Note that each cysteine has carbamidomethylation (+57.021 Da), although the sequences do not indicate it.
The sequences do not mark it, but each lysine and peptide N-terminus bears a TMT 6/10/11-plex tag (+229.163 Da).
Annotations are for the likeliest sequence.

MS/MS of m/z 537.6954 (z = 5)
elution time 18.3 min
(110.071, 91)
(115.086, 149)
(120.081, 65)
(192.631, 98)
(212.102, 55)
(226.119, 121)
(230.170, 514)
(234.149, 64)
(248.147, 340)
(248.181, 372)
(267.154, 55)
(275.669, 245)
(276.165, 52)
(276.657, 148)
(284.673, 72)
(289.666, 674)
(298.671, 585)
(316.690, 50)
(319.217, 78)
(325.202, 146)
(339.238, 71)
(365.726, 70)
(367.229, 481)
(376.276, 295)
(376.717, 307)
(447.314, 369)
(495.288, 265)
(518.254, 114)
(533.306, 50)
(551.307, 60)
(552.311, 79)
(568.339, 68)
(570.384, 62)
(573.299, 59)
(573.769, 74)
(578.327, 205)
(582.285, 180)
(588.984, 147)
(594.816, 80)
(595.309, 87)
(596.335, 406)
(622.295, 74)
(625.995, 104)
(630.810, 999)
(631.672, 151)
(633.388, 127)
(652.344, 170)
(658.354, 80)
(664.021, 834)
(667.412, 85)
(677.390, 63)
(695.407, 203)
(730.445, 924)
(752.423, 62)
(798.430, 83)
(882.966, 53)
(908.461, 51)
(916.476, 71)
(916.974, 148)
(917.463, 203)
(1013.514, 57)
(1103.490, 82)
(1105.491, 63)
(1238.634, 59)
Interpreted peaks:
y4: 730.45
y14^3: 664.02
b3-H2O^2: 289.67
b3^2: 298.67
cleaved tag: 230.17
b1: 367.23
b3: 596.34
y2: 447.31
b2^2: 248.15
y1: 376.28
b2: 495.29
b3-H2O: 578.33
b4: 695.41
b14^3: 652.34
y13^3: 631.67
y12^3: 588.98
y3: 633.39
PQ internal: 226.12
immonium H: 110.07
a4: 667.41
a1: 339.24
y4^2: 365.73
a3: 568.34
b4-H2O: 677.39
NP internal: 212.10
Candidate sequences:
  HQTVPQNTGGKNPDPWAK with a sodium ion in place of a proton (+21.982 Da) (unlocalised) - 90%
Taxon: Homo sapiens | Neutral mass: 2683.441 Da

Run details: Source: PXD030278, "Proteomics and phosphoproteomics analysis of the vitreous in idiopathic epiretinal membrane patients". The sample was prepared from Homo sapiens. Conditions of this sample: material: vitreous humor. The protease used was trypsin. Setup: Orbitrap Exploris 480, HCD.